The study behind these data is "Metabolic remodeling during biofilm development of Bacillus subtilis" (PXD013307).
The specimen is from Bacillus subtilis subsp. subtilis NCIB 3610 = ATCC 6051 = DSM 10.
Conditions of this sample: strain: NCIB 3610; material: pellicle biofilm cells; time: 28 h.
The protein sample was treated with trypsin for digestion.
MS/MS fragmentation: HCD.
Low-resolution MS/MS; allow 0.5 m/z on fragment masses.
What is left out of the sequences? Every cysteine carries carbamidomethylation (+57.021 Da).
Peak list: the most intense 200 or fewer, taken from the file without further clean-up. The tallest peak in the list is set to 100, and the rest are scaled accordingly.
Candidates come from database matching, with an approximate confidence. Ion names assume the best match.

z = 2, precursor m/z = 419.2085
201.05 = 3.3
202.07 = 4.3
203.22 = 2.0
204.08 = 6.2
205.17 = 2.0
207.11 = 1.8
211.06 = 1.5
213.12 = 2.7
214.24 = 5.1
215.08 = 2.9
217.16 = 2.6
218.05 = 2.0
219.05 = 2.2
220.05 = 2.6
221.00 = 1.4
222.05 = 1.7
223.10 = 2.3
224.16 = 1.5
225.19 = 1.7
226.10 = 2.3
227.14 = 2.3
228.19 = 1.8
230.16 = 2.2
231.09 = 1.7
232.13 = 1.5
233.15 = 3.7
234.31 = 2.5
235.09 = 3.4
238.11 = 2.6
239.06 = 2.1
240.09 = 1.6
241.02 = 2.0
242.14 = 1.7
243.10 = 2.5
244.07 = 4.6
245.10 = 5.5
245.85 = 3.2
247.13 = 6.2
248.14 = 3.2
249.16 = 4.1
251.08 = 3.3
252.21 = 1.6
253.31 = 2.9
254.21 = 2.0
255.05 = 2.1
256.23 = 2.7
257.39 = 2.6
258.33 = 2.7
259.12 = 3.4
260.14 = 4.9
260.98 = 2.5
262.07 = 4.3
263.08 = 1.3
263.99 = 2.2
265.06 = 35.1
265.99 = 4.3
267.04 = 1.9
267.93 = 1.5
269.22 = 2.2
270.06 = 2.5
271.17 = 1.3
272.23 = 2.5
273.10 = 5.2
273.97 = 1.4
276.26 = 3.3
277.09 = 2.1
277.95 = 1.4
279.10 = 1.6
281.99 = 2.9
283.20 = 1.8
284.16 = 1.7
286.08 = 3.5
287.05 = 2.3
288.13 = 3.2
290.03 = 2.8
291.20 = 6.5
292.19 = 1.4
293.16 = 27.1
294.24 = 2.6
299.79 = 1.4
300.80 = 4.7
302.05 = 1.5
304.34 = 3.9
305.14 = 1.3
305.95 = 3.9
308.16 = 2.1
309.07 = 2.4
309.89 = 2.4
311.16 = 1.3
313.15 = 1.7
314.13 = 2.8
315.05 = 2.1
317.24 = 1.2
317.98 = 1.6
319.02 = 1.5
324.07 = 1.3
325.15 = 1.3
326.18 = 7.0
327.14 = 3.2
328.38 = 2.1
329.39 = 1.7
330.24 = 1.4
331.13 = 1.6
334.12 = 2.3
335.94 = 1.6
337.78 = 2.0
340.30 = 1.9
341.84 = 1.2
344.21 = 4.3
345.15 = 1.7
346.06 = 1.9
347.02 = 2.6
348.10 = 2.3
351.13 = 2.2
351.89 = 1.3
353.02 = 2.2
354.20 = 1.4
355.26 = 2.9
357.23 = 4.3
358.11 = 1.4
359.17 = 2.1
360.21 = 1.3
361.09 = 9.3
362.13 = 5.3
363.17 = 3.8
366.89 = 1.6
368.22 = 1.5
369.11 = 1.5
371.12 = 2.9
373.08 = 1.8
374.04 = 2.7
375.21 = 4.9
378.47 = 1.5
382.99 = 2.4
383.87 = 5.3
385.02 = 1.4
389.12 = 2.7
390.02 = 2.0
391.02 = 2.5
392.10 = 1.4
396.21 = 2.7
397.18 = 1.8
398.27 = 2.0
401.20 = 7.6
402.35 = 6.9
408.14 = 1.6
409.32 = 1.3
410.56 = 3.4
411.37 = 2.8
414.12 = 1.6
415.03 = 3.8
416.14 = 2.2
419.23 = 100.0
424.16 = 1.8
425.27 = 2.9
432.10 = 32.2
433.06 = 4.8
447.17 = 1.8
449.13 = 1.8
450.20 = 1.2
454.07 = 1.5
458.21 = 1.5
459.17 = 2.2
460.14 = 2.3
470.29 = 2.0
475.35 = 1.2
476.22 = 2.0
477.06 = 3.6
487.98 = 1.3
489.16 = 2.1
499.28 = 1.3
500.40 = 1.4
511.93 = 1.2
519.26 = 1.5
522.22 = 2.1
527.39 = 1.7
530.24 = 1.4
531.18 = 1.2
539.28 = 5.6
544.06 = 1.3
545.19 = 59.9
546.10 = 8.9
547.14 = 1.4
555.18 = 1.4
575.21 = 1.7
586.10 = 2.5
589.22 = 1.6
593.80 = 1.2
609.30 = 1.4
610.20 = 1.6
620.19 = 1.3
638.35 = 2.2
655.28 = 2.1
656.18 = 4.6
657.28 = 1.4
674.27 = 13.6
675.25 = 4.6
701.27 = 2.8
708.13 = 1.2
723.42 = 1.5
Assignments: 265.06 = a2+, 273.10 = y5++, 293.16 = b2+, 361.09 = y3+, 432.10 = y4+, 433.06 = y4+ isotope, 545.19 = y5+, 546.10 = y5+ isotope, 674.27 = y6+, 675.25 = y6+ isotope
Best hit: YEIAGER [firm, 99%]
PTMs: none
Precursor error: -0.5 ppm
Explained intensity: 26%
Bond coverage: 4 of 6
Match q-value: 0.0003
Protein's organism: Bacillus subtilis